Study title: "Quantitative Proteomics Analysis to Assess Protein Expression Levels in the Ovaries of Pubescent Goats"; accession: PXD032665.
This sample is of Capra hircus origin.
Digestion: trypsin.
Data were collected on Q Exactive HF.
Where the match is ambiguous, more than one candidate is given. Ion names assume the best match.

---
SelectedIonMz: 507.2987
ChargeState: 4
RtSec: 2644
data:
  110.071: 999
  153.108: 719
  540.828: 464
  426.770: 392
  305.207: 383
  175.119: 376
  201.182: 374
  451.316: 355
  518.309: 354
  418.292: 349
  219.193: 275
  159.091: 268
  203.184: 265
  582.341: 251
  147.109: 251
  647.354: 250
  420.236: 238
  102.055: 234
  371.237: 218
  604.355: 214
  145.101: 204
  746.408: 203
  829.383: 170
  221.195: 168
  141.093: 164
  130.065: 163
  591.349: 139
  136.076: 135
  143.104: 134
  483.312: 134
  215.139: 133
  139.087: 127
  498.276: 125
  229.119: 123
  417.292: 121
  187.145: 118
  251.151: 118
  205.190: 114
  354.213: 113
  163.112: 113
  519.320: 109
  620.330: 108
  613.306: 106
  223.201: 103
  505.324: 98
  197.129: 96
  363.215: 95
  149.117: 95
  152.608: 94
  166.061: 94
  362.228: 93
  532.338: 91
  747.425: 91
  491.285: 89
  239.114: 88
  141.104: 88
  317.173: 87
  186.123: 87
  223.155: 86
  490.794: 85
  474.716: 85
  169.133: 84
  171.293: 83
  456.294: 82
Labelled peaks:
y1: 175.12
y3: 371.24
y3++: 186.12
y4: 518.31
y5: 647.35
y6: 746.41
b1: 420.24
b2++: 426.77
b3++: 483.31
b4++: 540.83
b5++: 591.35
y3-NH3: 354.21
b5-H2O++: 582.34
imm(E): 102.06
Matches:
#1 [iTRAQ8plex]-DK[iTRAQ8plex]LDTVVEFPVR [99%]
Modified residues: an iTRAQ 8-plex tag on the N-terminus and an iTRAQ 8-plex tag on K2
Error: -3.1 ppm
Share of listed intensity explained: 28%
Bonds covered: 10 of 11
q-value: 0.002
Precursor neutral mass: 2025.166 Da
Order taken from the database: P10-V11